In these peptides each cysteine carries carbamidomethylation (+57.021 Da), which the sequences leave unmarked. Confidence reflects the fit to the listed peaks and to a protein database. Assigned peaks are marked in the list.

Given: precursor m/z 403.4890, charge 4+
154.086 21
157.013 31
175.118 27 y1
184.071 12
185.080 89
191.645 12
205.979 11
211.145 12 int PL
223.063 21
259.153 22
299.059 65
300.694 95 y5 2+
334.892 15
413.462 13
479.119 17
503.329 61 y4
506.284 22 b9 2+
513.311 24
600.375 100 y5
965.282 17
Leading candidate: SSLRPLKNDPTVKR - about even, 60%
Neutral mass: 1609.927 Da

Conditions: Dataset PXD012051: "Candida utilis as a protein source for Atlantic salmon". Sample origin: Salmo salar. Sample conditions: material: blood plasma. Digested with trypsin. Note that the instrument was Q Exactive.